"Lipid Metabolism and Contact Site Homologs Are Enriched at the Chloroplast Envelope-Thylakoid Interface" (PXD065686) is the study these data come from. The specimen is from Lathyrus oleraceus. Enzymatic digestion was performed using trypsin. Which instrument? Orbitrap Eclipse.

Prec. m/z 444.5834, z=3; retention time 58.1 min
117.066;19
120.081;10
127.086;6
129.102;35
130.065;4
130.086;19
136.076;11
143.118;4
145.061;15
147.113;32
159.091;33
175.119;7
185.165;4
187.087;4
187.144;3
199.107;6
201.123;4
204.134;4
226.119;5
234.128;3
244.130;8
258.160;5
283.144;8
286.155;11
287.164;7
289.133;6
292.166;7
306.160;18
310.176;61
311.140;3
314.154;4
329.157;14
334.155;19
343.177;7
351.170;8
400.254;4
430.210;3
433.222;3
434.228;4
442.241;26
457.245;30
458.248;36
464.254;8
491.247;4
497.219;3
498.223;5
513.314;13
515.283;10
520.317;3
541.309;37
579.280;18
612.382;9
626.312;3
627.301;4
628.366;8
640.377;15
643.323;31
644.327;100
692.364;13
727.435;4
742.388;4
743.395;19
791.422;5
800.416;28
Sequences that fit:
#1 RGDLVVIDIM[Oxidation]GK: 99%
Elemental formula: C57H102N16O18S; Mass error: +0.4 ppm; Intensity explained: 32%; Backbone bonds with an ion: 9 of 11; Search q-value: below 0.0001; Measured neutral mass: 1330.728 Da; Residues whose order the peaks leave open: R1-D3
Assignments: y1-H2O at 129.102; y1-NH3 at 130.086; y1 at 147.113; y2 at 204.134; b3 at 329.157; y3 at 351.170; y4-CH4SO at 400.254; b4 at 442.241; y4 at 464.254; a5 at 513.314; y5-CH4SO at 515.283; b5 at 541.309; y5 at 579.280; a6 at 612.382; y6-CH4SO at 628.366; b6 at 640.377; y6 at 692.364; y7-CH4SO at 727.435
Likely interfering peptide: SGVWFYK, 2+, precursor 443.73. Ions: b2 at 145.061; b3 at 244.130; y2 at 310.176; b4 at 430.210; y3 at 457.245; y4 at 643.323; y5 at 742.388